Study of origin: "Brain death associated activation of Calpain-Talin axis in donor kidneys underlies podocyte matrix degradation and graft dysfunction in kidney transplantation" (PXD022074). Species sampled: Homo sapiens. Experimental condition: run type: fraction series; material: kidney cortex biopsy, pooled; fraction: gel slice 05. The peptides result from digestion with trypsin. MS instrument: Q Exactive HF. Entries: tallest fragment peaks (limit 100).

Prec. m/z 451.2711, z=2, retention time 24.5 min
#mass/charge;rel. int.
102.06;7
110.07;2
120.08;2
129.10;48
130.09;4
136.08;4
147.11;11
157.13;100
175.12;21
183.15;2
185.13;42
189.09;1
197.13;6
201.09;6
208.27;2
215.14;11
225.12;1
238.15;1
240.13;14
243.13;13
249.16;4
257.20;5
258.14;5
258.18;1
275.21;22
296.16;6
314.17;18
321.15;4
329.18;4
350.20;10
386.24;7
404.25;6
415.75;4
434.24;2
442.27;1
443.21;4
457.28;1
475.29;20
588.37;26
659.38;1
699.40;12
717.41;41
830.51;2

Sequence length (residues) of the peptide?
A total of 8 residues.

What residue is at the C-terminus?
Residue: lysine (K).

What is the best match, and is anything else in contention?
ALEIAEKK - 0.99

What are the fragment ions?
157.13 a2 | 129.10 y1-H2O | 185.13 b2 | 717.41 y6 | 588.37 y5 | 275.21 y2 | 475.29 y4 | 314.17 b3 | 240.13 int EK-H2O | 243.13 int LE | 699.40 y6-H2O | 215.14 int LE-CO | 147.11 y1 | 350.20 y6-H2O++ | 102.06 imm E | 386.24 y3-H2O | 296.16 b3-H2O | 404.25 y3 | 201.09 int AE | 258.14 int EK | 257.20 y2-H2O | 130.09 y1-NH3 | 415.75 y7++ | 329.18 int AEK | 443.21 int EIAE | 238.15 y4++ | 225.12 int LE-H2O | 457.28 y4-H2O | 442.27 precursor-H2O++

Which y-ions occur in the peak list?
y1, y2, y3, y4, y5, y6 and y7.

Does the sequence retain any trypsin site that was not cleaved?
No cut occurred after K7, so the count is 1.

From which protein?
Glycogen debranching enzyme (AGL, P35573), residues 1400 to 1407.

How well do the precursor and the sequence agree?
Compared with the calculated m/z (451.2713), the error amounts to -0.4 ppm.